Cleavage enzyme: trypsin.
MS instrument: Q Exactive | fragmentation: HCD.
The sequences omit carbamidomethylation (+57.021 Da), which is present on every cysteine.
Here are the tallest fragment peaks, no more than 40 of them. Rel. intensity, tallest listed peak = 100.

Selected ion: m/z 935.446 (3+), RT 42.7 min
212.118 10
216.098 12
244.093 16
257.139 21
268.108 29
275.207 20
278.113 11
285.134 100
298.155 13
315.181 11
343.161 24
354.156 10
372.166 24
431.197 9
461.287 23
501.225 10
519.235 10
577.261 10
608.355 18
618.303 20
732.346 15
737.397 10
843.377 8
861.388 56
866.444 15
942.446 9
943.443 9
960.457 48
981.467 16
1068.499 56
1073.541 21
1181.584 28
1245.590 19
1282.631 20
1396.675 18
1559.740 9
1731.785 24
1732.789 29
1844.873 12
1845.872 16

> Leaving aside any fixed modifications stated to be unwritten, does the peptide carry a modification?
No.

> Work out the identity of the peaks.
* 275.207 = y(2)
* 461.287 = y(3)
* 608.355 = y(4)
* 737.397 = y(5)
* 866.444 = y(6)
* 981.467 = y(7)
* 1068.499 = y(8)
* 1181.584 = y(9)
* 1282.631 = y(10)
* 1396.675 = y(11)
* 1559.740 = y(12)
* 1731.785 = y(14)
* 1844.873 = y(15)
* 285.134 = b(2)
* 372.166 = b(3)
* 519.235 = b(4)
* 618.303 = b(5)
* 732.346 = b(6)
* 861.388 = b(7)
* 431.197 = b(7)²⁺
* 960.457 = b(8)
* 1073.541 = b(9)
* 1245.590 = b(11)
* 354.156 = b(3)-H2O
* 501.225 = b(4)-H2O
* 843.377 = b(7)-H2O
* 942.446 = b(8)-H2O
* 257.139 = a(2)
* 216.098 = int(NT)
* 244.093 = int(NE)
* 278.113 = int(YN)
* 315.181 = int(WK)
* 343.161 = int(VNE)
* 943.443 = b(8)-H2O 13C
* 1732.789 = y(14) 13C
* 1845.872 = y(15) 13C

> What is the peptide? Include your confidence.
FHSFVNEVIGDYNTLSDEEFWKK
Reliability: high, 99%

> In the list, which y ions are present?
y2, y3, y4, y5, y6, y7, y8, y9, y10, y11, y12, y14 and y15.

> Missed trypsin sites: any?
The number of missed sites is 1: after K22.

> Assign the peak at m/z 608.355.
m/z 608.355 corresponds to y(4), i.e. the last 4 residues (FWKK), charge 1+.